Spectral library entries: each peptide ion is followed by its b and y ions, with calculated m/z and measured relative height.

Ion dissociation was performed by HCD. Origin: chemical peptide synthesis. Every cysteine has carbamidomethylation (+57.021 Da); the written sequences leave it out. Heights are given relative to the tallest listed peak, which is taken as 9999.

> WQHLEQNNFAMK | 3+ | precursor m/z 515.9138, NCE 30
147.113 = 9960 "y1" | 248.633 = 254 "y4^2" | 278.153 = 9999 "y2"
347.669 = 2534 "b5^2" | 349.190 = 9276 "y3" | 411.698 = 982 "b6^2"
452.204 = 6410 "b3" | 491.227 = 1567 "y8^2" | 496.259 = 8266 "y4"
525.741 = 1777 "b8^2" | 565.288 = 1701 "b4" | 599.275 = 1205 "b9^2"
610.302 = 7201 "y5" | 616.298 = 2505 "y10^2" | 680.327 = 1293 "y11^2"
694.331 = 4751 "b5" | 724.345 = 9369 "y6" | 822.389 = 2053 "b6"
852.403 = 4792 "y7" | 936.432 = 499 "b7" | 981.446 = 3032 "y8"
1050.475 = 1057 "b8" | 1094.530 = 1733 "y9"

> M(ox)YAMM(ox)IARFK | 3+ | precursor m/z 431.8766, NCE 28
147.113 = 9999 "y1" | 261.163 = 1116 "y4^2" | 294.181 = 1172 "y2"
317.705 = 1466 "y5^2" | 382.143 = 1395 "b3" | 391.223 = 2719 "y6^2"
450.282 = 1214 "y3" | 456.743 = 4484 "y7^2" | 492.262 = 5693 "y8^2"
521.319 = 8163 "y4" | 573.794 = 1916 "y9^2" | 634.404 = 6679 "y5"
781.439 = 2170 "y6"

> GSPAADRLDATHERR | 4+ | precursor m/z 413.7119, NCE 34
145.061 = 954 "b2" | 166.114 = 1330 "y2^2" | 175.119 = 1262 "y1"
230.635 = 58 "y3^2" | 299.164 = 327 "y4^2" | 331.220 = 301 "y2"
349.688 = 134 "y5^2" | 385.207 = 4533 "y6^2" | 385.211 = 4533 "y9^3"
423.553 = 235 "y10^3" | 442.217 = 114 "b9^2" | 442.720 = 334 "y7^2"
447.232 = 3078 "y11^3" | 460.263 = 189 "y3" | 470.911 = 9999 "y12^3"
499.262 = 357 "y8^2" | 503.262 = 5195 "y13^3" | 577.313 = 115 "y9^2"
597.322 = 82 "y4" | 634.826 = 21 "y10^2" | 670.345 = 99 "y11^2"
705.863 = 167 "y12^2" | 739.361 = 556 "b14^2" | 769.406 = 44 "y6"

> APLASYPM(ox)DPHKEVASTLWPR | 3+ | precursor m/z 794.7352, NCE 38
169.097 = 9999 "b2" | 175.119 = 4262 "y1" | 272.172 = 4006 "y2"
282.181 = 6786 "b3" | 353.218 = 2412 "b4" | 458.251 = 2225 "y3"
571.335 = 644 "y4" | 593.833 = 1472 "y10^2" | 662.362 = 4553 "y11^2"
672.383 = 1017 "y5" | 710.888 = 8637 "y12^2" | 759.415 = 2798 "y6"
830.452 = 5327 "y7" | 890.446 = 3718 "y15^2" | 929.520 = 5454 "y8"
1058.563 = 9491 "y9" | 1186.658 = 6352 "y10" | 1323.717 = 1872 "y11"
1420.770 = 6840 "y12"

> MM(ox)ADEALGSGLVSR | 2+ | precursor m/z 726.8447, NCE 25
175.119 = 371 "y1" | 262.151 = 1793 "y2" | 279.083 = 4899 "b2"
350.120 = 1756 "b3" | 361.219 = 1100 "y3" | 465.147 = 1814 "b4"
474.303 = 337 "y4" | 531.325 = 1542 "y5" | 587.807 = 34 "y12^2"
594.190 = 1443 "b5" | 618.357 = 1675 "y6" | 661.324 = 1010 "y13^2"
665.227 = 1788 "b6" | 675.378 = 9999 "y7" | 778.311 = 1719 "b7"
788.462 = 4834 "y8" | 835.332 = 324 "b8" | 859.500 = 3564 "y9"
922.365 = 215 "b9" | 979.386 = 114 "b10" | 988.542 = 1813 "y10"
1092.470 = 224 "b11" | 1103.569 = 2136 "y11" | 1174.606 = 6088 "y12"
1191.538 = 274 "b12" | 1278.570 = 60 "b13" | 1321.642 = 169 "y13"